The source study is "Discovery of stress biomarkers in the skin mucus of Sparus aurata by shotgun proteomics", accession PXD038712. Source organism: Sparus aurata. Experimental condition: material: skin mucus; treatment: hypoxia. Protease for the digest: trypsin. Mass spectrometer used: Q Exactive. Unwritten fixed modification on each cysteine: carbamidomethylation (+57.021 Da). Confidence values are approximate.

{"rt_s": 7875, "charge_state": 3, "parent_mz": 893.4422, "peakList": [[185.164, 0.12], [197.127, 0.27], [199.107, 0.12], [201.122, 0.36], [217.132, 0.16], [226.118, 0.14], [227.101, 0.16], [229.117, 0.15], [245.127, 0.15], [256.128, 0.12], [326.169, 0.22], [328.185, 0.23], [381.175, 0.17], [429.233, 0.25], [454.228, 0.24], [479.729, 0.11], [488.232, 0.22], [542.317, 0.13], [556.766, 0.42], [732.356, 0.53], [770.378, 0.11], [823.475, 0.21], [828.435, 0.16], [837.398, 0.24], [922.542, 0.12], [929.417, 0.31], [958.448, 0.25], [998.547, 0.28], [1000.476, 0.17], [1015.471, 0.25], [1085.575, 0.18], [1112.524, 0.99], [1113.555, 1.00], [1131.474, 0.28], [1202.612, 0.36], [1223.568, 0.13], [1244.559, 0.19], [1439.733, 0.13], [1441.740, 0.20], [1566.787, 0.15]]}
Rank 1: PFVFTHVDGLPVEQPGPEPMEVEK
Assignment confidence: good, 90%
Elemental formula: C123H184N28O37S
Calculated monoisotopic mass: 2677.3098 Da
Error: -1.9 ppm
Share of listed intensity explained: 52%
Organism: Sparus aurata
Precursor neutral mass: 2677.305 Da
Order not shown by the fragments: P1-F2, V3-V7, D8-G9, L10-Q14, P17-E18, P19-K24
Annotated peaks: y6 (732.356), y8 (958.448), y8++ (479.729), y9 (1015.471), y10 (1112.524), y10++ (556.766), b2 (245.127), b7 (828.435), b9 (1000.476), b14 (1566.787), a2 (217.132), PV internal (197.127), PE-CO internal (199.107), VE-CO internal (201.122), QP internal (226.118), PE internal (227.101), VE internal (229.117), PVE internal (326.169), PGPE internal (381.175), PVEQ internal (454.228)